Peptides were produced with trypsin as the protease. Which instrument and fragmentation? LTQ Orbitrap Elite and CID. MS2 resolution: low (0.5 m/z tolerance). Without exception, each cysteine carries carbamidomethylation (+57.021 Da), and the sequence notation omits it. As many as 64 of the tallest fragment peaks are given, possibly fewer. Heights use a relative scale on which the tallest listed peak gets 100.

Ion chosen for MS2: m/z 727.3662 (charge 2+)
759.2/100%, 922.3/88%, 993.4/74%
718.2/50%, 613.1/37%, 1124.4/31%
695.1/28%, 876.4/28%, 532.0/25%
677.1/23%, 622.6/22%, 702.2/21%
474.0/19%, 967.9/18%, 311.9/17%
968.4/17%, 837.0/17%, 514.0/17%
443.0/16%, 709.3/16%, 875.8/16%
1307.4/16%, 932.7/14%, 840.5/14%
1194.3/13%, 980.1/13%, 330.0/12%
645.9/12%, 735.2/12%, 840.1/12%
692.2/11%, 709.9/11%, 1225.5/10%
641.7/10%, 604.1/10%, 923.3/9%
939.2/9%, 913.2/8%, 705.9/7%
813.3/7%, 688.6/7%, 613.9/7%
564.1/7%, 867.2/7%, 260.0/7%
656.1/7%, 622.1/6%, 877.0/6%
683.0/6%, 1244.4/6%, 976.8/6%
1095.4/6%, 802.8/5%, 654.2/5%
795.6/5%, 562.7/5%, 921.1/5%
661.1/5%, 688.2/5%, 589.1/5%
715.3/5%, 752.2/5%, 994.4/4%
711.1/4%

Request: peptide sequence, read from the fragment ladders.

The precursor sits at m/z 727.3662 with charge 2+, so the neutral mass is 1452.718 Da.

y series, read from the C-terminus, beginning at water plus a proton (19.018):
y2 260.0: +241.0 = tentatively K/Q + L/I, order unknown
y4 474.0: +214.0 = tentatively D + V, or L/I + T, order unknown
y6 702.2: +228.2 = tentatively D + L/I, or E + V, or M + P, or N + N, order unknown
y7 759.2: +57.0 = G
y8 922.3: +163.1 = Y
y9 993.4: +71.1 = A
y10 1124.4: +131.0 = M
y11 1225.5: +101.1 = T
From the final y ion to the full peptide (MH+): 228.2 = tentatively D + L/I, or E + V, or M + P, or N + N, order unknown

Reading from the N-terminal end, the b series starts at a proton (1.007):
b(n) 330.0: +329.0 = an unread stretch
b(n) 532.0: +202.0 = tentatively A + M, or D + S, or T + T, order unknown
b(n) 695.1: +163.1 = Y
b(n) 752.2: +57.1 = G
b(n) 867.2: +115.0 = D
b(n) 980.1: +112.9 = L/I
b(n) 1095.4: +115.3 = D
b(n) 1194.3: +98.9 = V
b(n) 1307.4: +113.1 = L/I
Whole peptide (MH+, less water) minus the last b ion: 128.3 = K/Q

Reading, N- to C-terminus: <gap 228.2>TMAYGDLDVL(K/Q) (unresolved stretches are given as masses). L stands for leucine or isoleucine, which have the same mass.

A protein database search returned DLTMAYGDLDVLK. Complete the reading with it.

Gap 228.2 -> DL (228.111)
Calculated mass 1452.717 Da; observed 1452.718 Da.

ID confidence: almost certain, 99%
Peak annotations: y2 at 260.0, y4 at 474.0, y6 at 702.2, y7 at 759.2, y8 at 922.3, y9 at 993.4, y10 at 1124.4, y10^2 at 562.7, y11 at 1225.5, y11^2 at 613.1, b3 at 330.0, b5 at 532.0, b6 at 695.1, b7 at 752.2, b8 at 867.2, b9 at 980.1, b10 at 1095.4, b11 at 1194.3, b12 at 1307.4, y11-18^2 at 604.1, b3-18 at 311.9, b4-18 at 443.0, b5-18 at 514.0, b6-18 at 677.1, prec-18^2 at 718.2, y8 13C at 923.3, y9 13C at 994.4